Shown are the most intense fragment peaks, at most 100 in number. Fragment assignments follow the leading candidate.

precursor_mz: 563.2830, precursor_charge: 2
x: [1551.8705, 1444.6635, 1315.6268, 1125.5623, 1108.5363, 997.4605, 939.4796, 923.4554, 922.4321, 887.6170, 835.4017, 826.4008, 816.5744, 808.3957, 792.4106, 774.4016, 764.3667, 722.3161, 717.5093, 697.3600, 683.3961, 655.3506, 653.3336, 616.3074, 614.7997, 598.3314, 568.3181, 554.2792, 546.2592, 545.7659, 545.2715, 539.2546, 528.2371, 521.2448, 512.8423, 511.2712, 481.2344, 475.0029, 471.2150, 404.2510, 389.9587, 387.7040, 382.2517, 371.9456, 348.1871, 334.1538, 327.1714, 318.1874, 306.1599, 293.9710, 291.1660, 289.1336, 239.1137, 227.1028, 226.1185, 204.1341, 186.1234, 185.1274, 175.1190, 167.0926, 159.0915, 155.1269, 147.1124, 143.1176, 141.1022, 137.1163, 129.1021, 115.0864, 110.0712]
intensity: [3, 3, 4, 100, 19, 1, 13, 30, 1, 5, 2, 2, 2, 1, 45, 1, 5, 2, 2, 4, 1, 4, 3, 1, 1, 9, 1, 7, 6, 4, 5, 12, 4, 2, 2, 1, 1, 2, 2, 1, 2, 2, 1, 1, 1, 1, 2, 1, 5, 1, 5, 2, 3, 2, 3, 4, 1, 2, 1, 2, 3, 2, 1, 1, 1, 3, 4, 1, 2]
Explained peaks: 147.1124 y1; 204.1341 y2; 291.1660 y3; 404.2510 y4; 598.3314 y5; 655.3506 y6; 792.4106 y7; 939.4796 y8; 334.1538 b2; 471.2150 b3; 528.2371 b4; 722.3161 b5; 835.4017 b6; 922.4321 b7; 129.1021 y1-H2O; 186.1234 y2-H2O; 774.4016 y7-H2O; 387.7040 y7-H2O 2+; 306.1599 a2; 554.2792 precursor-H2O 2+; 1125.5623 precursor; 110.0712 immonium H; 159.0915 immonium W
Best candidate: WFHGH(cam)LSGK - fairly confident
Modified residues: carbamidomethylation on H5
Elemental formula: C53H72N16O12
Monoisotopic mass: 1124.5516 Da
Precursor mass error: -0.1 ppm
Explained intensity: 58%
Observed mass: 1124.551 Da

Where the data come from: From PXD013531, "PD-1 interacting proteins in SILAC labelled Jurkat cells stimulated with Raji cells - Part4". Sample origin: Homo sapiens. Sample details: strain: Jurkat T cells with heavy-labelled Raji B cells; material: PD-1-OST affinity-purified complexes from cell lysate; extract: Strep-Tactin affinity purification. Proteins were digested with trypsin. Mass spectrometer used: Orbitrap Fusion Lumos. Processing: isotope clusters collapsed and converted to charge 1; other peaks left as measured.